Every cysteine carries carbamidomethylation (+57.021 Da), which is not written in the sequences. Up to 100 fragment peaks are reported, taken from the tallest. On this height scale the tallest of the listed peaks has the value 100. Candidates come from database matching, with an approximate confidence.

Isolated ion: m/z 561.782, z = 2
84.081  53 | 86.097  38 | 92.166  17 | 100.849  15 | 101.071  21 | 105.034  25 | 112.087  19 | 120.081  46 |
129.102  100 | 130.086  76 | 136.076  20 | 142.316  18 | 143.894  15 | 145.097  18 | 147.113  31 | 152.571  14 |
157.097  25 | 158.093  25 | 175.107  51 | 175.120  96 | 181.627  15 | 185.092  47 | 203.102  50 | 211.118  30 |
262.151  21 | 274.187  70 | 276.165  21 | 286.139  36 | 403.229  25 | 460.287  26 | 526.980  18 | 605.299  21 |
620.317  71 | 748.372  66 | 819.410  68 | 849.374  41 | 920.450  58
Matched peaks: y1+ (175.120); y2+ (276.165); y4+ (460.287); y5+ (620.317); y6+ (748.372); y7+ (819.410); y8+ (920.450); b2+ (203.102); y1-NH3+ (158.093); b2-H2O+ (185.092); b3-H2O+ (286.139); a2+ (175.107); imm. L/I (86.097); imm. Q (101.071); imm. R-NH3 (112.087)
Match: TTTAQCALTR
How sure: confident
Modifications: only the fixed ones | Monoisotopic mass: 1121.5499 Da | Matched intensity: 49% | Backbone bonds with an ion: 7 of 9 | Protein: Aspartate--tRNA ligase, chloroplastic/mitochondrial (At4g33760, F4JJT9) | Organism: Arabidopsis thaliana | Order not fixed by the main ion series: A7-L8

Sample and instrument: In terms of species, the sample is from Arabidopsis thaliana. Instrument = Q Exactive.